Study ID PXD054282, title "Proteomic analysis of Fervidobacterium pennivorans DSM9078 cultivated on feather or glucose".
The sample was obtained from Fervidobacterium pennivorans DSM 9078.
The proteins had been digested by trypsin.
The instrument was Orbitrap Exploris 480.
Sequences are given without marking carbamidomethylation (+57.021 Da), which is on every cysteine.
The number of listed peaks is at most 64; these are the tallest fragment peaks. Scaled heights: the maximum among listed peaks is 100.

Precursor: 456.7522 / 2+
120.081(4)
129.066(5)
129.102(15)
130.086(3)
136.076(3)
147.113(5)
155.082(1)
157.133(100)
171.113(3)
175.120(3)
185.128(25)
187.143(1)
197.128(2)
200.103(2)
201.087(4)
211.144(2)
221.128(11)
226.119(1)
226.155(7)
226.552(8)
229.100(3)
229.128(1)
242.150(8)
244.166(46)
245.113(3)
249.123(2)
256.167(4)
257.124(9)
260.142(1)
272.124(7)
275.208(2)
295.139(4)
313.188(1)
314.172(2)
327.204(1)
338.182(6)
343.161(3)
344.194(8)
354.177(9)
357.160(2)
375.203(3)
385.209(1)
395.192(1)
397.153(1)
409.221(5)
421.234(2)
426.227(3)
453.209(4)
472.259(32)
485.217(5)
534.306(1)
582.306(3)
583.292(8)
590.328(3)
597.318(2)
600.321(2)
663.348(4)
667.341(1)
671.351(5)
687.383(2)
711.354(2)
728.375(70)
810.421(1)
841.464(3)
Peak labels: y1+ +K (147.113), y2+ +P (244.166), y3+ +M (375.203), y4+ +P (472.259), y5+ +Q (600.321), y6+ +A (671.351), y7+ +G (728.375), y8+ +L (841.464), y8++ (421.234), b2+ +AL (185.128), b3+ +G (242.150), b4+ +A (313.188), y1-H2O+ (129.102), y1-NH3+ (130.086), y2-H2O+ (226.155), y5-NH3+ (583.292), y7-NH3+ (711.354), a2+ (157.133), internal GA (129.066), internal LG (171.113), internal AQ (200.103), internal QP (226.119), internal PM (229.100), internal GAQ (257.124), internal GAQP (354.177), internal QPM (357.160)
Interpretation: ALGAQPMPK (99%)
Modified residues: none | Chemical formula: C40H69N11O11S | Error: -0.0 ppm | Share of listed intensity explained: 76% | Cleavages seen: 8 of 8 | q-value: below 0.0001 | From protein: ABC-type dipeptide transport system, periplasmic component (Ferpe_0409, H9UAK6) | Residues the ladder does not order: none